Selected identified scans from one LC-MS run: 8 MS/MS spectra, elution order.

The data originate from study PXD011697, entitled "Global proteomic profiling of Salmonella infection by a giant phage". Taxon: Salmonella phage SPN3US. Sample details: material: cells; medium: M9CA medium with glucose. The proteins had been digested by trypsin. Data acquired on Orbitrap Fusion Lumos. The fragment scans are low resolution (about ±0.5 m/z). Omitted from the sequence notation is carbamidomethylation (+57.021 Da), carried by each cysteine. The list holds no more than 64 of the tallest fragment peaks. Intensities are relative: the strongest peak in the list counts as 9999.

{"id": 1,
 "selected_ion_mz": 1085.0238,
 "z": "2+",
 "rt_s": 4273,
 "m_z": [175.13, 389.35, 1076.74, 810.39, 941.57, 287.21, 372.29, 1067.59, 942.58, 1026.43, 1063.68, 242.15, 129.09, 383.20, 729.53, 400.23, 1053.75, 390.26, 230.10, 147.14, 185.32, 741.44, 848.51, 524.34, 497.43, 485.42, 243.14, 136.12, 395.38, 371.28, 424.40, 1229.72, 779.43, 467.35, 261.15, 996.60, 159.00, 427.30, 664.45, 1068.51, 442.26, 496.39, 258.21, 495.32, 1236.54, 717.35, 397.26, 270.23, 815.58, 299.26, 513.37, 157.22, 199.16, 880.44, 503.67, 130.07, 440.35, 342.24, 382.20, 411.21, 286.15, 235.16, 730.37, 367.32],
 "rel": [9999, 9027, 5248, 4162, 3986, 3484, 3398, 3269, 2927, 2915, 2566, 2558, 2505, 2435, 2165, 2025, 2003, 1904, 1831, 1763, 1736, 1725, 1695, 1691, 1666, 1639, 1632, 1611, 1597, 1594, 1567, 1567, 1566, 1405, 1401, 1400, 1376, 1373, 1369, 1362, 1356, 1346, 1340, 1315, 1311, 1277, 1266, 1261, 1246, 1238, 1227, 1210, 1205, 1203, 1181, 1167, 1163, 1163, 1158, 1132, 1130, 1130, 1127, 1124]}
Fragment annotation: y1 (175.13), y3 (389.35), b8 (941.57), y3-NH3 (372.29), b8 13C (942.58), b6 (729.53), y3 13C (390.26), b2 (185.32), y3-H2O (371.28), y7 (779.43), a3 (270.23), a2 or y1-H2O (157.22), b6 13C (730.37)
Peptide: LALQFRPDNGFMSSTDVDR
How sure: 90%
Calculated mass: 2168.0321 Da
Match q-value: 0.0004
Protein match: Putative DNA-directed RNA polymerase beta subunit 1 (SPN3US_0023, G5DEB6)
Residues whose order the peaks leave open: L1-A2, L3-R6, P7-D8, N9-M12, S13-D16, V17-D18

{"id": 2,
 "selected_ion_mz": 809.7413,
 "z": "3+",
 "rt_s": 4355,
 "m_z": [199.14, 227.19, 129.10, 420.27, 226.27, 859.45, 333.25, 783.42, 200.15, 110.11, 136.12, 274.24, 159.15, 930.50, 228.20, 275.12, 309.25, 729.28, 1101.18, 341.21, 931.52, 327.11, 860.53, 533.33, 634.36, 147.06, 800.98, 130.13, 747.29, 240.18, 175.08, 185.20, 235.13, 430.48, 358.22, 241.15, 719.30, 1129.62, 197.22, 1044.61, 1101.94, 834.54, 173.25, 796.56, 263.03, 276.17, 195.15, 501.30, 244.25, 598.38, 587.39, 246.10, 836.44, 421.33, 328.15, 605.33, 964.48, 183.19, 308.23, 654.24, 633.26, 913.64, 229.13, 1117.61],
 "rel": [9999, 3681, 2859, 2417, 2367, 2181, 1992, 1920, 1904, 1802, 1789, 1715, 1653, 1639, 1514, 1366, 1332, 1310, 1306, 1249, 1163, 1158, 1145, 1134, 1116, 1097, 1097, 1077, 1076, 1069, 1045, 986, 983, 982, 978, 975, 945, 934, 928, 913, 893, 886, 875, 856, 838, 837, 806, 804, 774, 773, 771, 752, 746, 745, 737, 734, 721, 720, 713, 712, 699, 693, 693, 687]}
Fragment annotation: a2 (199.14), b2 (227.19), y1-H2O (129.10), y3 (420.27), y7 (859.45), y2 (333.25), H immonium (110.11), W immonium (159.15), y8 (930.50), y19(2+) (1101.18), b3 (341.21), y8 13C (931.52), y7 13C (860.53), y4 (533.33), y5 (634.36), y1 (147.06), y7(2+) (430.48), y14(2+) (796.56), b4 (501.30), b7 (836.44), y3 13C (421.33), y17(2+) (964.48), y16(2+) (913.64)
Peptide: LINCTFSHPQLADAPQTLSWK
How sure: 99%
Calculated mass: 2426.2053 Da
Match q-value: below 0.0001
Residues whose order the peaks leave open: F6-S7, H8-D13, P15-Q16

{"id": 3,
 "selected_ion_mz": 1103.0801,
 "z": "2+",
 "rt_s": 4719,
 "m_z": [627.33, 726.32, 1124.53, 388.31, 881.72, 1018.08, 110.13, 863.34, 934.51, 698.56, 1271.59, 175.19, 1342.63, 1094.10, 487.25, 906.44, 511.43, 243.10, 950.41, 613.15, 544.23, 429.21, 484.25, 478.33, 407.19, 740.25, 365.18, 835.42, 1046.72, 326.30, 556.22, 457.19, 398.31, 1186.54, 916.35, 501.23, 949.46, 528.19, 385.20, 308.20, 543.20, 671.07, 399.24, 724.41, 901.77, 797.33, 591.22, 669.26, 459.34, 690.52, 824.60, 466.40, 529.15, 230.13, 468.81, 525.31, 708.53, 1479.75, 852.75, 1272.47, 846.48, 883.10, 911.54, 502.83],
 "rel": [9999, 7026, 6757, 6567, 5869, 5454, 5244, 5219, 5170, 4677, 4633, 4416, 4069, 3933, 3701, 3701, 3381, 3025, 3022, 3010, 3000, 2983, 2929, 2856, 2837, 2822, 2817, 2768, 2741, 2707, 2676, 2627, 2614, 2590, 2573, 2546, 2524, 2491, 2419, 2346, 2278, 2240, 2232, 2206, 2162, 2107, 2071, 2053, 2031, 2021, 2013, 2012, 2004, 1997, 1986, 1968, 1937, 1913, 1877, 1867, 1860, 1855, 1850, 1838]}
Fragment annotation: b6 (627.33), b7 (726.32), y12 (1124.53), y4 (388.31), y9 (881.72), y20(2+) (1018.08), H immonium (110.13), b8 (863.34), b9 (934.51), y13 (1271.59), y1 (175.19), y14 (1342.63), precursor-H2O(2+) (1094.10), a9 (906.44), a5 or y5-NH3 (484.25), b4 (365.18), a8 (835.42), y21(2+) (1046.72), b9-H2O (916.35), y5 (501.23), y19(2+) (949.46), b3 (308.20), y8 (824.60), b7-H2O (708.53), y15 (1479.75), y13 13C (1272.47)
Peptide: IGHGFDVHAFGGEGPIIIGGVR
How sure: 99%
Calculated mass: 2204.1491 Da
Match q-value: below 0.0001
Residues whose order the peaks leave open: F5-D6, G11-E13, P15-I17, G19-V21

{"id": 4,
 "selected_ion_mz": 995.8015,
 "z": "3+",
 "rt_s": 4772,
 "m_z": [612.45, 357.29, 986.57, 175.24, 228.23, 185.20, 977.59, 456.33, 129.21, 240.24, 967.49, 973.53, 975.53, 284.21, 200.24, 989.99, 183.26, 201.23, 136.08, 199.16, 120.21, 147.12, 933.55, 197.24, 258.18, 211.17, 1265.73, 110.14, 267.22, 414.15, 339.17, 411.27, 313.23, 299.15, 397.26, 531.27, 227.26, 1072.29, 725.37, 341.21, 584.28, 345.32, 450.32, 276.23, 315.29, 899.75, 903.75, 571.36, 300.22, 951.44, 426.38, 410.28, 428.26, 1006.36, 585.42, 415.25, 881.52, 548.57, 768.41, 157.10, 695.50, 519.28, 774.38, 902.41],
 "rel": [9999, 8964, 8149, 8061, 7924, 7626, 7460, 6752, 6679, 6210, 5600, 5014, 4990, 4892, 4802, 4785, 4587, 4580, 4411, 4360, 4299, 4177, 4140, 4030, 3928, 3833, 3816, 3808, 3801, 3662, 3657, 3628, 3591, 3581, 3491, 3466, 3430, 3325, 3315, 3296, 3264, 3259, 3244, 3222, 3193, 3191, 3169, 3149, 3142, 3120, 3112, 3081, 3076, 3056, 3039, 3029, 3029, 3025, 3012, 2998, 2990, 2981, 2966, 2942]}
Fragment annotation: y5 (612.45), b4 (357.29), y1 (175.24), b5 (456.33), precursor-H2O(3+) (989.99), Y immonium (136.08), b3 (258.18), y21(2+) (1265.73), y2-H2O (313.23), y3-H2O (426.38), y17(2+) (1006.36), y1-H2O (157.10)
Peptide: GSLVVPEEYACQVYVCDESGMPALRR
How sure: 90%
Calculated mass: 2984.3830 Da
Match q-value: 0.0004
Residues whose order the peaks leave open: G1-L3, P6-Y9, A10-M21, P22-R25

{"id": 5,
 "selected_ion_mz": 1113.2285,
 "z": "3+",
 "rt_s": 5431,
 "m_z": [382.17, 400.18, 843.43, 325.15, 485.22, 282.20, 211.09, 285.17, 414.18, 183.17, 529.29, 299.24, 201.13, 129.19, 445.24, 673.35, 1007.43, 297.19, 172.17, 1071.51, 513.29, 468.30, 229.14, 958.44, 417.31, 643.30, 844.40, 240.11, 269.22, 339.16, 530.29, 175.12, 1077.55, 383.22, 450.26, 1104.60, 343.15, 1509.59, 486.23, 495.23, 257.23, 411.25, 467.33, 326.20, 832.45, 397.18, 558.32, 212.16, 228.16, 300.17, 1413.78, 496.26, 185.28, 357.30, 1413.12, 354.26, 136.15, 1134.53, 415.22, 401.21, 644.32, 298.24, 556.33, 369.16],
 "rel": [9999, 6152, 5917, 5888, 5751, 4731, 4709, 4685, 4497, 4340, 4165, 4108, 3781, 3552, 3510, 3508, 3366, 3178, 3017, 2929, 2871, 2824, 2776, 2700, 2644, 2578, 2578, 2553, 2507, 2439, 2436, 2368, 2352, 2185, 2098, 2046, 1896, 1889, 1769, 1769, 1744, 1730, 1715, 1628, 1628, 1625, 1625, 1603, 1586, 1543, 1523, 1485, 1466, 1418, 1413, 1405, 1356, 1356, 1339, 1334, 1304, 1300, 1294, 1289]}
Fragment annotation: b4-H2O (382.17), b4 (400.18), y7 (843.43), b3-H2O (325.15), y3 (485.22), b2-H2O (211.09), a2 (201.13), b3(2+) (172.17), y9 (1071.51), b5 (513.29), y3-NH3 (468.30), b2 (229.14), y8 (958.44), y5 (643.30), y7 13C (844.40), y1 (175.12), b4-H2O 13C (383.22), b3 (343.15), y3 13C (486.23), b5-H2O (495.23), b5(2+) (257.23), y3-H2O (467.33), y26(2+) (1413.12), Y immonium (136.15), y21(2+) or b22(2+) (1134.53), b4 13C (401.21), y5 13C (644.32), y4 (556.33)
Peptide: EVNGLPLAYLDSAASAQKPNQVIDAESAFYR
How sure: 90%
Calculated mass: 3336.6626 Da
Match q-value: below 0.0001
Residues whose order the peaks leave open: E1-V2, P6-V22, A25-E26, F29-Y30

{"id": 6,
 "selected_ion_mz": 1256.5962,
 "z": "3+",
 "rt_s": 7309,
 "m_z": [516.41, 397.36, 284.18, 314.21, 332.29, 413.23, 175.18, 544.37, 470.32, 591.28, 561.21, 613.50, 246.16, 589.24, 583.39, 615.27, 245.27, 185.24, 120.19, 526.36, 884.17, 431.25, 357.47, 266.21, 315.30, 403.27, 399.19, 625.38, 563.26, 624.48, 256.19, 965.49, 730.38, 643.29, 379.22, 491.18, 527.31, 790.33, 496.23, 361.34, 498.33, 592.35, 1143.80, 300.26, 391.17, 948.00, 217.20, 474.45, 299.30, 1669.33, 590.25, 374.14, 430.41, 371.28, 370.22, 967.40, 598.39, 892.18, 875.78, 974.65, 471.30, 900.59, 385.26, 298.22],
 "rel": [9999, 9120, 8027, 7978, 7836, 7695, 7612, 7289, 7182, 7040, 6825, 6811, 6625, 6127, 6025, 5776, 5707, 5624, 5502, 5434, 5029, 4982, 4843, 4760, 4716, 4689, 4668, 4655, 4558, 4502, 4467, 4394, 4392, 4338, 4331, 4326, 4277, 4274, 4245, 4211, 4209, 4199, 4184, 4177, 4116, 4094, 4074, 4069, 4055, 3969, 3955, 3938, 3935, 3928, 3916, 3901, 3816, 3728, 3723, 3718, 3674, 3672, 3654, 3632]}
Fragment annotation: b3-H2O (314.21), b3 (332.29), b4-H2O (413.23), y1 (175.18), b5 (544.37), y5 (591.28), y2 (246.16), b2 (245.27), F immonium (120.19), b5-H2O (526.36), b4 (431.25), b6-H2O (625.38), b20(2+) (1143.80), a2 (217.20), y29(2+) (1669.33), y8 (967.40), b8 (900.59)
Peptide: FPSVLVQELVDYIGQSHYLPGDETLTCDESEAR
How sure: 90%
Calculated mass: 3766.7672 Da
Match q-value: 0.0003
Residues whose order the peaks leave open: F1-P2, V6-E8, L9-P20, G21-L25, T26-D28, E29-E31

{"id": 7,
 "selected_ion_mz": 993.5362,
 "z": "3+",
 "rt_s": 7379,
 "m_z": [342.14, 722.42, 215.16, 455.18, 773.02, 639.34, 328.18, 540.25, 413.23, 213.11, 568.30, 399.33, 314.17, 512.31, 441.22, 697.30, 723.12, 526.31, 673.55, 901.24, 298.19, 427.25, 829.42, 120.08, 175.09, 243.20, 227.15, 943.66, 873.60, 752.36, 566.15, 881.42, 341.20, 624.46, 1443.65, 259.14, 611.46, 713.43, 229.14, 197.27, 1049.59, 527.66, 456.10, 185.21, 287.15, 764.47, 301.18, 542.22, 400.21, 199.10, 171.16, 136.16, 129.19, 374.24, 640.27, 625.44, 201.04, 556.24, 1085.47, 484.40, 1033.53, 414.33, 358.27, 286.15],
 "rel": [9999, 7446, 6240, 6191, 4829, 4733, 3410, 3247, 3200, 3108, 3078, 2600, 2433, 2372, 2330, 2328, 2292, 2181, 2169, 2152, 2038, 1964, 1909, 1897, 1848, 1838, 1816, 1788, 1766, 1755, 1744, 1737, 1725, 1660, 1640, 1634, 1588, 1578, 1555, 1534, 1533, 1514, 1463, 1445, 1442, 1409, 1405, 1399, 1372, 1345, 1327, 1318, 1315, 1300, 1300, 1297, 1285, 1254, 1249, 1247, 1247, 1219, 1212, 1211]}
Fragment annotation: y13(2+) (722.42), a2 (215.16), b4 (455.18), y14(2+) (773.02), y3-NH3 (314.17), b6 (697.30), y6 (673.55), y15(2+) (829.42), y1 (175.09), b2 (243.20), y17(2+) (943.66), y8 (873.60), b5-H2O (566.15), b8 (881.42), y13 (1443.65), y19(2+) (1049.59), b4 13C (456.10), a5 (556.24), y20(2+) or y10-H2O (1085.47)
Peptide: ELPDELLALVDIITPNETEAEKLTGVR
How sure: 90%
Calculated mass: 2977.5859 Da
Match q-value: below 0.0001
Residues whose order the peaks leave open: E1-L2, P3-D4, E5-L6, L7-A8, L9-V10, D11-I12, P15-E19, A20-E21, K22-V26

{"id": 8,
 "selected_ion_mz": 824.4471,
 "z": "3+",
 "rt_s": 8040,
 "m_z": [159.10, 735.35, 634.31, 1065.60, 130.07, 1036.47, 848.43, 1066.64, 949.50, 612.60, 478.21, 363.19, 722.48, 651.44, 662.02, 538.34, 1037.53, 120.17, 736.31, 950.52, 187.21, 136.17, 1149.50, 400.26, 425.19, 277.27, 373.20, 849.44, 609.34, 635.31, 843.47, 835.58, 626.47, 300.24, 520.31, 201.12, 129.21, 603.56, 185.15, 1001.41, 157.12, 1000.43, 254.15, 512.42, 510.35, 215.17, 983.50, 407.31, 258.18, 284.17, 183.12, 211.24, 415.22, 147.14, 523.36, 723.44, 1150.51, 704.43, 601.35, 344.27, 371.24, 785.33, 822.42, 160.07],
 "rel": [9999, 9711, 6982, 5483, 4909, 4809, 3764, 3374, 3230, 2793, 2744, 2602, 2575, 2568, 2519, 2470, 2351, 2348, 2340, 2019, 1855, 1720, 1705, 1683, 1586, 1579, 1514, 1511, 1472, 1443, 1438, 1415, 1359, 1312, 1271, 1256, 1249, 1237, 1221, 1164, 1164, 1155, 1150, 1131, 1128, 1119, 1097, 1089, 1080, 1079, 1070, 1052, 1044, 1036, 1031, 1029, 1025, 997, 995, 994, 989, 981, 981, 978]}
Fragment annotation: W immonium (159.10), y7 (735.35), y6 (634.31), b10 (1065.60), y1-NH3 (130.07), y10 (1036.47), y8 (848.43), b10 13C (1066.64), y9 (949.50), y4 (478.21), y3 (363.19), b7 (722.48), b6 (651.44), b12(2+) (662.02), b5 (538.34), y10 13C (1037.53), y7 13C (736.31), y11 (1149.50), b4 (425.19), y8 13C (849.44), y6 13C (635.31), b8 (835.58), b11(2+) (626.47), b5-H2O (520.31), a5 (510.35), y2-H2O (258.18), a2 (183.12), b2 (211.24), y1 (147.14), b7 13C (723.44), y11 13C (1150.51)
Peptide: LPLTLIALDDWALSTITGVDSEK
How sure: 99%
Calculated mass: 2470.3207 Da
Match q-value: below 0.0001
Residues whose order the peaks leave open: L1-P2, L3-T4, G18-V19, S21-E22